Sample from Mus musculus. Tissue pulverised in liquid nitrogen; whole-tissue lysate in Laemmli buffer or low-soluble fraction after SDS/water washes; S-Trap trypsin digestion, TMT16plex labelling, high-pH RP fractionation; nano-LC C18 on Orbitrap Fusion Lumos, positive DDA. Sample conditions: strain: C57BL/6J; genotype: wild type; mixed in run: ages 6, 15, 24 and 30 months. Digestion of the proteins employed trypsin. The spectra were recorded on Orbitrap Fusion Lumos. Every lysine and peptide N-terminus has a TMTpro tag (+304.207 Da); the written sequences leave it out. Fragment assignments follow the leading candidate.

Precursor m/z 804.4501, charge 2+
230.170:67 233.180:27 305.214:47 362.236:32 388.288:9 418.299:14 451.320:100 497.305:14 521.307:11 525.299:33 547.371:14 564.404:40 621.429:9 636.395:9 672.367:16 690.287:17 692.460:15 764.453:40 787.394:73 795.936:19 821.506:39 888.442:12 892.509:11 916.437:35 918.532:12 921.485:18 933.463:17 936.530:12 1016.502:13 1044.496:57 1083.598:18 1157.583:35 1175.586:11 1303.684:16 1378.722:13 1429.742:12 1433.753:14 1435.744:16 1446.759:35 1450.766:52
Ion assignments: {"y1 +K": 451.320, "y2 +L": 564.404, "y3 +Q": 692.460, "y4 +E": 821.506, "y5 +D": 936.530, "y6 +F": 1083.598, "b1 +G": 362.236, "b2 +Y": 525.299, "b3 +F": 672.367, "b4 +D": 787.394, "b5 +E": 916.437, "b6 +Q": 1044.496, "b7 +L": 1157.583, "a2": 497.305, "a5": 888.442, "a6": 1016.502, "p-NH3++": 795.936, "tag ion": 305.214}
Top candidate: GYFDEQLK
Confidence in the match: 99%
Lower-ranked matches: none close
PTMs: only the fixed ones
Molecular formula: C62[13C]14H116N12[15N]4O21
Calculated mass: 1606.8852 Da
Precursor mass error: +0.3 ppm
Bond coverage: 7 of 7
Stretches of unproven order: none